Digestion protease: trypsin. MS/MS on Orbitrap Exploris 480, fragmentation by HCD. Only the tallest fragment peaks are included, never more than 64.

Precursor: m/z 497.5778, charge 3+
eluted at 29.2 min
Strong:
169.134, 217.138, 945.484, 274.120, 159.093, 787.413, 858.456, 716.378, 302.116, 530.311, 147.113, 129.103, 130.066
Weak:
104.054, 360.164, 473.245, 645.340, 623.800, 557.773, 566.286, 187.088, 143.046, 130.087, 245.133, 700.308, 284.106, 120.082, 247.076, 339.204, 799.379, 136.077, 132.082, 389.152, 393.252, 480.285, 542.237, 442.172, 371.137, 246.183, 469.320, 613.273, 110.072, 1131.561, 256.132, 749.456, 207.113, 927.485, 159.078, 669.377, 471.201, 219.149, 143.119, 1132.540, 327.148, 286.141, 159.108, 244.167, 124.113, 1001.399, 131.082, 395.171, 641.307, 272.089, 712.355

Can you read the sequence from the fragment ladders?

Precursor: m/z 497.5778; charge: 3+; neutral mass: 1489.712 Da.

y series, read from the C-terminus, beginning at water plus a proton (19.018):
y1 147.113: +128.095 = K
y2 246.183: +99.070 = V
y3 393.252: +147.069 = F
y4 530.311: +137.059 = H
y5 645.340: +115.029 = D
y6 716.378: +71.038 = A
y7 787.413: +71.035 = A
y8 858.456: +71.043 = A
y9 945.484: +87.028 = S
y10 1131.561: +186.077 = W
Last y -> MH+ (whole peptide): 359.16 = an unread stretch

From the N-terminus, the b series, with one proton (1.007) as its origin:
b2 245.133: +244.126 = a gap that fits F + P, or L/I + M (order open)
b3 360.164: +115.031 = D

Putting the steps together: [244.126]DWSAAADHFVK. This is not a full sequence.

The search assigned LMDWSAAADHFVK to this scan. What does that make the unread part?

Gap 244.126 -> LM (244.125)
The peptide's calculated mass is 1489.702 Da.

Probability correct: 99%
Assignments: 147.113 -> y1+, 246.183 -> y2+, 393.252 -> y3+, 530.311 -> y4+, 645.340 -> y5+, 716.378 -> y6+, 787.413 -> y7+, 858.456 -> y8+, 945.484 -> y9+, 473.245 -> y9++, 1131.561 -> y10+, 566.286 -> y10++, 623.800 -> y11++, 245.133 -> b2+, 360.164 -> b3+, 129.103 -> y1-H2O+, 130.087 -> y1-NH3+, 557.773 -> y10-NH3++, 217.138 -> a2+, 131.082 -> internal SA-CO, 159.078 -> internal SA, 247.076 -> internal MD, 274.120 -> internal WS, 302.116 -> internal DW, 395.171 -> internal AADH, 471.201 -> internal ADHF, 104.054 -> Imm-M, 110.072 -> Imm-H, 120.082 -> Imm-F, 159.093 -> Imm-W